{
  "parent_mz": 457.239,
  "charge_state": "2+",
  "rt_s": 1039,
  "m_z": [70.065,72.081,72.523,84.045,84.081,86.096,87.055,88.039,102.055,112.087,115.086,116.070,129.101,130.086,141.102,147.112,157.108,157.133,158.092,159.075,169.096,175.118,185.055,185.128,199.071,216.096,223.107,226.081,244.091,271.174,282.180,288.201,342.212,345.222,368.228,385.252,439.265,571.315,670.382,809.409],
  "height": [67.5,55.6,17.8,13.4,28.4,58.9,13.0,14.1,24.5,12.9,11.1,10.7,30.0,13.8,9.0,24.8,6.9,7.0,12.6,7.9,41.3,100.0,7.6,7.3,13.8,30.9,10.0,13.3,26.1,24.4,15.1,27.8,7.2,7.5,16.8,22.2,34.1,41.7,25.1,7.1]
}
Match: NEVGEPIR - secure, 99%
Monoisotopic mass: 912.4665 Da
Explained peaks: 70.065 Imm-P; 72.081 Imm-V; 84.045 Imm-E-18; 86.096 Imm-L/I; 87.055 a1; 102.055 Imm-E; 112.087 Imm-R-17; 157.108 y1-18; 158.092 y1-17; 175.118 y1; 216.096 a2; 226.081 b2-18; 244.091 b2; 271.174 y2-17; 288.201 y2; 368.228 y3-17; 385.252 y3; 571.315 y5; 670.382 y6

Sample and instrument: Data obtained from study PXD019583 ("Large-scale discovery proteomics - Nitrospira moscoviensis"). Source species: Nitrospira moscoviensis. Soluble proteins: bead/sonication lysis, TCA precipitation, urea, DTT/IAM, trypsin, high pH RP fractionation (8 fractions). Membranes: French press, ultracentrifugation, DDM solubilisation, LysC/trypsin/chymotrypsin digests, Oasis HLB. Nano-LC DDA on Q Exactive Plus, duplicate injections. Sample conditions: run type: fraction series; strain: M-1; genome: NZ_CP011801.1; material: cells; medium: NOB mineral salts medium with nitrite; setting: membrane bioreactor, steady state; extract: soluble protein fraction, high pH reversed-phase fractionated; fraction: high pH fraction 1. The digesting enzyme was trypsin.